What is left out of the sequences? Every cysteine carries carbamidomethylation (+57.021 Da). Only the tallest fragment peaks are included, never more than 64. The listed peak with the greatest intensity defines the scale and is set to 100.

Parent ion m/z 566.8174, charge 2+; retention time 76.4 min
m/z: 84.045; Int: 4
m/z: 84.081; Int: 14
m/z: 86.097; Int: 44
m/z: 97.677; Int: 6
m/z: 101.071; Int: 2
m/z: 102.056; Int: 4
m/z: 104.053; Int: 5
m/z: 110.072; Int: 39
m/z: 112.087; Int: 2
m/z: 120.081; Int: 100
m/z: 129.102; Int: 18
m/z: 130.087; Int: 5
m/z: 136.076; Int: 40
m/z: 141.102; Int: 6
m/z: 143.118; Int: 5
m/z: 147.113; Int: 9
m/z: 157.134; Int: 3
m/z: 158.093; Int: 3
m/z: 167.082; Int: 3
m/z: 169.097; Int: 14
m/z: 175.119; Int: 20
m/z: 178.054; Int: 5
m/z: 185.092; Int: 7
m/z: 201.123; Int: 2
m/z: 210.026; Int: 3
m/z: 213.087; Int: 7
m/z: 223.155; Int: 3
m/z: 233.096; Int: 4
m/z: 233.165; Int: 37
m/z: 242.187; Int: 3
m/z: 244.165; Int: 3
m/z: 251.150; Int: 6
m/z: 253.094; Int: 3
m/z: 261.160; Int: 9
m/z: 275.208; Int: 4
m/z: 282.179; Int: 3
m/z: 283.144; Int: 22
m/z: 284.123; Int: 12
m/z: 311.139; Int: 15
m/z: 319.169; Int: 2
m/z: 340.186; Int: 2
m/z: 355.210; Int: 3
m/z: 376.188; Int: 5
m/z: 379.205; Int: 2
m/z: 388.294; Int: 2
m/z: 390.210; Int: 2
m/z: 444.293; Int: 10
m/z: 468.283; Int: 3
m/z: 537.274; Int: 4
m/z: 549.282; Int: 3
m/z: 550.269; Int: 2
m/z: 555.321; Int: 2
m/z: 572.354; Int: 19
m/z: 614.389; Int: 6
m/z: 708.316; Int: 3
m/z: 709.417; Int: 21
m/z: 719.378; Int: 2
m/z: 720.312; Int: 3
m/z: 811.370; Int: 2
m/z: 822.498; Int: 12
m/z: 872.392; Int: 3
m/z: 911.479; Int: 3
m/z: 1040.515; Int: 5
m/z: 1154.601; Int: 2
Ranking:
1. YFLHQGLVR (secure)
Modifications: none
Formula: C54H81N15O12
Calculated mass: 1131.6189 Da
Precursor error: +1.2 ppm
Backbone bonds with an ion: 5 of 8
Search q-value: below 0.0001
Protein: SAM-dependent MTase RsmB/NOP-type domain-containing protein (LtaPh_1712800, A0A640KE08)
Position in protein: 277-285
Protein's organism: Leishmania tarentolae
Observed mass: 1131.620 Da
Order not shown by the fragments: Y1-F2, G6-V8
Peak identities:
m/z: 84.045; Int: 4 [Q-NH3 immonium]
m/z: 84.081; Int: 14 [none]
m/z: 86.097; Int: 44 [L/I immonium]
m/z: 97.677; Int: 6 [none]
m/z: 101.071; Int: 2 [Q immonium]
m/z: 102.056; Int: 4 [none]
m/z: 104.053; Int: 5 [none]
m/z: 110.072; Int: 39 [H immonium]
m/z: 112.087; Int: 2 [R-NH3 immonium]
m/z: 120.081; Int: 100 [F immonium]
m/z: 129.102; Int: 18 [none]
m/z: 130.087; Int: 5 [none]
m/z: 136.076; Int: 40 [Y immonium]
m/z: 141.102; Int: 6 [none]
m/z: 143.118; Int: 5 [none]
m/z: 147.113; Int: 9 [none]
m/z: 157.134; Int: 3 [none]
m/z: 158.093; Int: 3 [y1-NH3]
m/z: 167.082; Int: 3 [none]
m/z: 169.097; Int: 14 [none]
m/z: 175.119; Int: 20 [y1]
m/z: 178.054; Int: 5 [none]
m/z: 185.092; Int: 7 [none]
m/z: 201.123; Int: 2 [none]
m/z: 210.026; Int: 3 [none]
m/z: 213.087; Int: 7 [none]
m/z: 223.155; Int: 3 [LH-CO internal]
m/z: 233.096; Int: 4 [none]
m/z: 233.165; Int: 37 [none]
m/z: 242.187; Int: 3 [none]
m/z: 244.165; Int: 3 [none]
m/z: 251.150; Int: 6 [LH internal]
m/z: 253.094; Int: 3 [none]
m/z: 261.160; Int: 9 [none]
m/z: 275.208; Int: 4 [none]
m/z: 282.179; Int: 3 [none]
m/z: 283.144; Int: 22 [a2]
m/z: 284.123; Int: 12 [none]
m/z: 311.139; Int: 15 [b2]
m/z: 319.169; Int: 2 [none]
m/z: 340.186; Int: 2 [none]
m/z: 355.210; Int: 3 [y6^2]
m/z: 376.188; Int: 5 [none]
m/z: 379.205; Int: 2 [none]
m/z: 388.294; Int: 2 [none]
m/z: 390.210; Int: 2 [none]
m/z: 444.293; Int: 10 [y4]
m/z: 468.283; Int: 3 [none]
m/z: 537.274; Int: 4 [none]
m/z: 549.282; Int: 3 [none]
m/z: 550.269; Int: 2 [none]
m/z: 555.321; Int: 2 [y5-NH3]
m/z: 572.354; Int: 19 [y5]
m/z: 614.389; Int: 6 [none]
m/z: 708.316; Int: 3 [none]
m/z: 709.417; Int: 21 [y6]
m/z: 719.378; Int: 2 [none]
m/z: 720.312; Int: 3 [none]
m/z: 811.370; Int: 2 [none]
m/z: 822.498; Int: 12 [y7]
m/z: 872.392; Int: 3 [none]
m/z: 911.479; Int: 3 [none]
m/z: 1040.515; Int: 5 [none]
m/z: 1154.601; Int: 2 [none]
Probable second peptide in the scan: FLDPAIECHPELKK (3+, m/z 566.30): y1 147.113, b2 261.160, y2 275.208, b3 376.188, y3 388.294, y5 614.389, y7 911.479

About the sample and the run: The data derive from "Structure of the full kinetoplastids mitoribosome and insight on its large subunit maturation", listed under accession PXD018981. Organisms in this study: Leishmania tarentolae and Trypanosoma cruzi cruzi. Protease for the digest: trypsin. Peptides were fragmented with HCD and the spectra were recorded on Q Exactive.